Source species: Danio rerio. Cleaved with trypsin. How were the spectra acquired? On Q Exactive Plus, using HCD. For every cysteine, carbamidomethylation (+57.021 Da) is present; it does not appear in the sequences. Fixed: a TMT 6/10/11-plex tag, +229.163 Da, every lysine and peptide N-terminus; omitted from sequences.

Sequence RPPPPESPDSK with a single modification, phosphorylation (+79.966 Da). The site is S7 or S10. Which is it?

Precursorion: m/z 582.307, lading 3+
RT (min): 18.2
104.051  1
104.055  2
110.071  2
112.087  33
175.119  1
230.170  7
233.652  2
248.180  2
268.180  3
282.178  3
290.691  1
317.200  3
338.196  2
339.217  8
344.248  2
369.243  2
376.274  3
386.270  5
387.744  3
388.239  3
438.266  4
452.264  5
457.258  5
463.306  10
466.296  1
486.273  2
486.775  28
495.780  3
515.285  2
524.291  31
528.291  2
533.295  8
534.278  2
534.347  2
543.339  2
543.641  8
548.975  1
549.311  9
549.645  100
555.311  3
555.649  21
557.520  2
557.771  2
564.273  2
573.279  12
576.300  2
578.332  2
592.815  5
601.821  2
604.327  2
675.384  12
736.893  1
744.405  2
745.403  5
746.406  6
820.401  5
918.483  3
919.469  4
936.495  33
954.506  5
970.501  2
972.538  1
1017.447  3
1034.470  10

Result: site S7, RPPPPES[Phospho]PDSK. ion(s): y2 at 463.306, y3 at 578.332 and y4 at 675.384 | fits: S7 | does not fit: S10.

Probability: 0.99
Identified fragments: 549.645 [precursor-H3PO4+++], 112.087 [R-NH3 immonium], 486.775 [b7-H3PO4++], 675.384 [y4], 463.306 [y2], 339.217 [b4++], 230.170 [whole tag], 452.264 [b6++], 592.815 [b9-H3PO4++], 386.270 [b1], 387.744 [b5++], 376.274 [y1], 282.178 [b3-NH3++], 578.332 [y3], 534.278 [y8-H3PO4++], 744.405 [y5-H3PO4], 233.652 [b2-NH3++], 576.300 [precursor-H2O+++], 970.501 [y7-H3PO4], 338.196 [y4++], 972.538 [b7-H3PO4], 466.296 [b2-NH3], 290.691 [b3++]